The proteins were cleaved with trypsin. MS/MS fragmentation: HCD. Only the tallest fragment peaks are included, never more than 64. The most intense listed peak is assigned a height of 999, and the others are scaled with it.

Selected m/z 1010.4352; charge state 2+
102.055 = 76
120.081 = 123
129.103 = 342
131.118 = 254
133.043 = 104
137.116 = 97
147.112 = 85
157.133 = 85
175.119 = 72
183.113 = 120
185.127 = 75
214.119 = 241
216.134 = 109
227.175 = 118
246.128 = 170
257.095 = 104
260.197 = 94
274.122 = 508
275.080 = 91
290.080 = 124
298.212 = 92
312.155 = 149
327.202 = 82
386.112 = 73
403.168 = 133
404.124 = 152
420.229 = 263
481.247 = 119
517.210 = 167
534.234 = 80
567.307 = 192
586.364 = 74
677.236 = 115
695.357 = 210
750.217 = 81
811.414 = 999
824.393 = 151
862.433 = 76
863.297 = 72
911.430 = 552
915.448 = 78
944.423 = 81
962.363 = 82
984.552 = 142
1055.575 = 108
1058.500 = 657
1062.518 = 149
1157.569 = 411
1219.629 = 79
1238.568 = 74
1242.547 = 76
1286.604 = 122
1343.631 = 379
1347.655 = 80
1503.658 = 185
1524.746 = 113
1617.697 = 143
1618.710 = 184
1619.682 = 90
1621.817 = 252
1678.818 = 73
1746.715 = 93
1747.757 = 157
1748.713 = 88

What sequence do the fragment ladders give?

For precursor m/z 1010.4352 and charge 2+: neutral mass 2018.856 Da.

The y-ion series, read from the C-terminus, with a start of 19.018 (water plus a proton):
y1 147.112: +128.094 = K
y2 260.197: +113.085 = L/I
y3 420.229: +160.032 = C(+57.02)
y4 567.307: +147.078 = F
y5 695.357: +128.050 = Q
y6 824.393: +129.036 = E
y7 911.430: +87.037 = S
y8 1058.500: +147.070 = F
y9 1157.569: +99.069 = V
y10 1286.604: +129.035 = E
y11 1343.631: +57.027 = G
y12 1503.658: +160.027 = C(+57.02)
y13 1617.697: +114.039 = N
Last y -> MH+ (whole peptide): 402.17 = a gap (residues unknown)

b ions, from the N-terminus, starting at a proton (1.007):
b2 274.122: +273.115 = a gap (could be C(+57.02) + L/I, or S + W, in either order)
b3 403.168: +129.046 = E
b4 517.210: +114.042 = N
b5 677.236: +160.026 = C(+57.02)
b 863.297: +186.061 = a gap (could be W, or A + D, or E + G, in either order)
b 962.363: +99.066 = V

That gives {273.115}ENC[+57.0215]GEVFSEQFC[+57.0215]LK; these steps do not settle the rest. I and L are not distinguished.

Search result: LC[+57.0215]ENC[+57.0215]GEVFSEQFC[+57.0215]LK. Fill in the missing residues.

LC[+57.0215] weighs 273.115, for the gap of 273.115.
Peptide mass: 2018.854 Da (calculated).

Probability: 0.99
Fragment ions:
102.055	E immonium
120.081	F immonium
129.103	y1-H2O
133.043	C(cam) immonium
147.112	y1
246.128	a2
260.197	y2
274.122	b2
275.080	int NC[+57.0215]
290.080	int C[+57.0215]E
386.112	int C[+57.0215]EN-H2O
403.168	b3
404.124	int C[+57.0215]EN
420.229	y3
517.210	b4
567.307	y4
677.236	b5
695.357	y5
824.393	y6
863.297	b7
911.430	y7
962.363	b8
1058.500	y8
1157.569	y9
1286.604	y10
1343.631	y11
1503.658	y12
1617.697	y13
1618.710	y13 iso1
1746.715	y14